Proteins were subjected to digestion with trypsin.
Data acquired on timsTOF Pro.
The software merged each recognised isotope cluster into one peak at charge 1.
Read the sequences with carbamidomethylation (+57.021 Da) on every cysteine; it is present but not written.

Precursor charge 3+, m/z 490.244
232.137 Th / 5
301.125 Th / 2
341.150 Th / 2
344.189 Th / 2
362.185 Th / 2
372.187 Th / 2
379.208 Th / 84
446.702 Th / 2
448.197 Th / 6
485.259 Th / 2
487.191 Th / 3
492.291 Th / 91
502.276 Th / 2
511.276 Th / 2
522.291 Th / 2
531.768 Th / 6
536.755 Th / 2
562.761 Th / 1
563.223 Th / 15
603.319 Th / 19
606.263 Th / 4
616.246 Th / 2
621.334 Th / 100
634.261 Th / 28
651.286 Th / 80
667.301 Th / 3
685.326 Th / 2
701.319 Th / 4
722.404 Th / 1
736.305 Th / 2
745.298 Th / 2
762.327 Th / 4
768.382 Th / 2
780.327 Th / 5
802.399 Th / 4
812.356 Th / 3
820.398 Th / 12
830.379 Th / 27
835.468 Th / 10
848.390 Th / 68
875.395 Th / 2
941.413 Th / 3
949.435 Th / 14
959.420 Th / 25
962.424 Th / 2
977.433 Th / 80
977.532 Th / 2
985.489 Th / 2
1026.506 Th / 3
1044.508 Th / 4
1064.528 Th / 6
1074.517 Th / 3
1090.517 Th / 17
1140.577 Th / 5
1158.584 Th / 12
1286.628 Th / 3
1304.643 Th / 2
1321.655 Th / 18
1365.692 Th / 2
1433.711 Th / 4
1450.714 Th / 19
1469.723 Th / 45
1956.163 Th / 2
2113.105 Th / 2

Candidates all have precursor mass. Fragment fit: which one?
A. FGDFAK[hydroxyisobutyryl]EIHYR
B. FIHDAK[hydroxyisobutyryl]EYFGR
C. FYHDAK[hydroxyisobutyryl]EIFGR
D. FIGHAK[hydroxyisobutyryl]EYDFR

It is C, FYHDAK[hydroxyisobutyryl]EIFGR. Matched ions (b and y): 1 for A, 4 for B, 13 for C and 1 for D.

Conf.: strong
Fragment assignments:
- 232.137: y2
- 362.185: y3-NH3
- 379.208: y3
- 448.197: b3
- 487.191: int(YHDA)
- 492.291: y4
- 536.755: b8-H2O++
- 563.223: b4
- 603.319: y5-H2O
- 606.263: a5
- 616.246: b5-H2O
- 621.334: y5
- 634.261: b5
- 820.398: a6
- 830.379: b6-H2O
- 835.468: y6
- 848.390: b6
- 949.435: a7
- 959.420: b7-H2O
- 977.433: b7
- 1090.517: b8
- 1140.577: y9-H2O
- 1158.584: y9
- 1321.655: y10